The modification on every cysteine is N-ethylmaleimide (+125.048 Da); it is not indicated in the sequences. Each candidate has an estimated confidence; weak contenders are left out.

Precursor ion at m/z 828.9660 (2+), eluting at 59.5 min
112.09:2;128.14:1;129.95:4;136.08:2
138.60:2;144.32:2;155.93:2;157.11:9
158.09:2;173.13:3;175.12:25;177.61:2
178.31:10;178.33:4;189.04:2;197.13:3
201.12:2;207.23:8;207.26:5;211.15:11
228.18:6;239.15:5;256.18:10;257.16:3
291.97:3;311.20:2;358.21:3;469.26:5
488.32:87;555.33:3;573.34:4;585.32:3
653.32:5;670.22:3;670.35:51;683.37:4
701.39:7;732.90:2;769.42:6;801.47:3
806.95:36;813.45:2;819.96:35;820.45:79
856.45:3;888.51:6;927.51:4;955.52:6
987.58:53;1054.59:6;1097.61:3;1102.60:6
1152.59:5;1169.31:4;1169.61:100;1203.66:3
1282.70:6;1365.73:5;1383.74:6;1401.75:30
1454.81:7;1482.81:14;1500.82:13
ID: RVPTTDVSVVDLTVR, probability 0.99
PTMs: none
Molecular formula: C71H125N21O24
Monoisotopic mass: 1655.9206 Da
Matched intensity: 84%
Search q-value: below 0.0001
Marked peaks: {"immonium R-NH3": 112.09, "y1-H2O": 157.11, "y1-NH3": 158.09, "int TV-CO": 173.13, "y1": 175.12, "int VP": 197.13, "int TV": 201.12, "a2": 228.18, "b2-NH3": 239.15, "b2": 256.18, "y2-NH3": 257.16, "y3-NH3": 358.21, "b9-H2O++": 469.26, "y4": 488.32, "b5": 555.33, "b6-NH3": 653.32, "b6": 670.35, "b13-H2O++": 683.37, "y13++": 701.39, "b14-H2O++": 732.90, "b7": 769.42, "y7": 801.47, "precursor-H2O++": 819.96, "precursor-NH3++": 820.45, "b8": 856.45, "y8": 888.51, "b9": 955.52, "y9": 987.58, "b10": 1054.59, "y10": 1102.60, "b11-NH3": 1152.59, "b11": 1169.61, "y11": 1203.66, "b12": 1282.70, "b13-H2O": 1365.73, "b13": 1383.74, "y13": 1401.75, "a14": 1454.81, "b14": 1482.81, "y14": 1500.82}

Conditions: The study's record names Yarrowia lipolytica and Rhodotorula toruloides. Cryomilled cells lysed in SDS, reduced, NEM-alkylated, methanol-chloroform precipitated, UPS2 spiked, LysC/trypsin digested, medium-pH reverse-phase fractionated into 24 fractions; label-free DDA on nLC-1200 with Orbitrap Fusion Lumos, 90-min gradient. The sample: strain: IFO0880; material: cells; method: label-free data-dependent acquisition, Orbitrap Fusion Lumos. Protease used: trypsin. Tandem mass spectra were obtained by HCD.